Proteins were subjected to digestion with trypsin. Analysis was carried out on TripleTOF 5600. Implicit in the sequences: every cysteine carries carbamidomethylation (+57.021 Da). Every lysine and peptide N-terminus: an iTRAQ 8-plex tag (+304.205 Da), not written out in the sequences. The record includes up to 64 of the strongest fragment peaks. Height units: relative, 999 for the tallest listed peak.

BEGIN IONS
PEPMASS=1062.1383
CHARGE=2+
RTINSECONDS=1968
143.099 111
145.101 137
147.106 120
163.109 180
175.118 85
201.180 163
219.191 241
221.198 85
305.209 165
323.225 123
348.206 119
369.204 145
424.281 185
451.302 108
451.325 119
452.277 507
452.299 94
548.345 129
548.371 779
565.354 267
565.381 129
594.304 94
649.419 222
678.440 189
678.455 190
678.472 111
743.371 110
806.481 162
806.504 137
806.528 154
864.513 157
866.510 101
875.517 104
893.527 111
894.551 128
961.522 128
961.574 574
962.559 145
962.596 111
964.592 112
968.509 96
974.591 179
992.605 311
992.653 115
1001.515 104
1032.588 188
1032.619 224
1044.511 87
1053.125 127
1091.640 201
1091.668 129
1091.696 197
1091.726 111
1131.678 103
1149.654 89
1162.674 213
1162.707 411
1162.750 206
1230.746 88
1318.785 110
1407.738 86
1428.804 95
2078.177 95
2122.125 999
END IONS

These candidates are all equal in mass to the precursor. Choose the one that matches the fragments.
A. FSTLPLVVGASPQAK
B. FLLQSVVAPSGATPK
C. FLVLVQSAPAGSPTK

Selected: B, FLLQSVVAPSGATPK.

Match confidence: 0.99
Identified fragments: {"a1": 424.28, "y1": 451.33, "b1": 452.28, "y2": 548.37, "b2": 565.35, "y3": 649.42, "b3": 678.46, "b4": 806.50, "y6": 864.51, "b5-H2O": 875.52, "b5": 893.53, "y7": 961.57, "b6-H2O": 974.59, "b6": 992.61, "y8": 1032.59, "p-H2O 2+": 1053.13, "b7": 1091.67, "y9": 1131.68, "b8": 1162.71, "y10": 1230.75, "y12-NH3": 1428.80}